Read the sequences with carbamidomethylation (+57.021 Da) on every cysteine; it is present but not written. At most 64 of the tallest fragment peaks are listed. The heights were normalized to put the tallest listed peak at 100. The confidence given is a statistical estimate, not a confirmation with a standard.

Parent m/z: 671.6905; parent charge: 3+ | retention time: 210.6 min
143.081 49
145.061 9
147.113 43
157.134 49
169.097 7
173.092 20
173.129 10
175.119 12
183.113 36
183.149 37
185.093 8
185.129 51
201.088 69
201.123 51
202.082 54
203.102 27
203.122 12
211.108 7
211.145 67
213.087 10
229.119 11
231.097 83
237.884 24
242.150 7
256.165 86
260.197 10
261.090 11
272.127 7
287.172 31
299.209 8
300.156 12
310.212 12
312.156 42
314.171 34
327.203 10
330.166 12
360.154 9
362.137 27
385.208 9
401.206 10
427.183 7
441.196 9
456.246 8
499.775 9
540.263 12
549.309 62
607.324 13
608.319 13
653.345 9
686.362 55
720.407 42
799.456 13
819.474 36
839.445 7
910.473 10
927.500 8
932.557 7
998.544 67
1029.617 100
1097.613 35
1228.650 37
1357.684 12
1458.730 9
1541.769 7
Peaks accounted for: y1 +K 147.11; y2 +I 260.20; y5 +GTM 549.31; y6 +H 686.36; y7 +L 799.46; y8 +Q 927.50; y9 +A 998.54; y9^2 499.78; y10 +V 1097.61; y11 +M 1228.65; y12 +E 1357.68; y13 +T 1458.73; b2 +AA 143.08; b3 +L 256.17; b4 +A 327.20; b5 +E 456.25; y8-NH3 910.47; a4 299.21; int. AEV 300.16; int. EVT-H2O 312.16; int. LAE 314.17; int. EVT 330.17; int. TEM 362.14; int. ALAE 385.21
Candidates: {"AALAEVTEMVAQLHGTMIK": 0.99}
Mods: none
Mass error: +3.1 ppm
Share of listed intensity explained: 40%

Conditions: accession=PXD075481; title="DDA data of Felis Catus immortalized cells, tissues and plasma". Material from Felis catus was analysed. The sample: material: brain tissue; health: healthy. Proteins were cut into peptides with trypsin. Instrument: Q Exactive HF, HCD.